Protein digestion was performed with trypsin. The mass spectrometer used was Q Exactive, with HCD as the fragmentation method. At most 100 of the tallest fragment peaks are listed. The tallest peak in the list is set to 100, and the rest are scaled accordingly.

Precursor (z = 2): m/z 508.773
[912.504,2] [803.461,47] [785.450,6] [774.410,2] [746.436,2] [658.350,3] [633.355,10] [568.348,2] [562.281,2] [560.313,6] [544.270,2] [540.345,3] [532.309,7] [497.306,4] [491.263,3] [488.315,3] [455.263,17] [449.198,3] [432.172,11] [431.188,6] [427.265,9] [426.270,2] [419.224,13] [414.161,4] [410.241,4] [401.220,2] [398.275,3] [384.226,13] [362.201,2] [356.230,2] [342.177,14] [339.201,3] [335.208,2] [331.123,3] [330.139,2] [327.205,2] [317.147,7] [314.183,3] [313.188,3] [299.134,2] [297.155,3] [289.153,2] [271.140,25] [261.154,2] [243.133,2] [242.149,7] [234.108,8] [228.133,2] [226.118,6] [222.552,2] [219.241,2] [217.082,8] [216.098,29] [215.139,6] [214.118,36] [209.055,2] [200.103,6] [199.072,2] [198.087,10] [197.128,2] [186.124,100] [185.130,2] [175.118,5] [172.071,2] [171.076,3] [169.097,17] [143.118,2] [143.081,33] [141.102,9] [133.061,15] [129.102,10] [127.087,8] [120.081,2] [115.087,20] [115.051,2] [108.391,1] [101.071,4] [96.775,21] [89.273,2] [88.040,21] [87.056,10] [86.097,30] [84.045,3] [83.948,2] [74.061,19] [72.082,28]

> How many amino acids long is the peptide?
A total of 11 residues.

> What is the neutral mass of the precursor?
1015.531 Da, i.e. (m/z − 1.00728) × 2.

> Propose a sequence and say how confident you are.
AAAGALITNTN [high]

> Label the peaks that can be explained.
a3 (186.12), b3 (214.12), b2 (143.08), imm(L/I) (86.10), y2-H2O (216.10), b4 (271.14), a2 (115.09), imm(T) (74.06), b6 (455.26), y1 (133.06), b5 (342.18), y4-NH3 (432.17), imm(N) (87.06), a6 (427.27), y2-NH3 (217.08), y2 (234.11), int(TNT) (317.15), int(GAL) (242.15), int(AAG) (200.10), y4-H2O (431.19), int(IT) (215.14), y4 (449.20), a5 (314.18), int(AGAL) (313.19), y3-NH3 (331.12), y3-H2O (330.14), int(TNT-H2O) (299.13), y5-H2O (544.27), b7 (568.35), int(IT-H2O) (197.13), y5 (562.28), int(AL) (185.13), y1-H2O (115.05)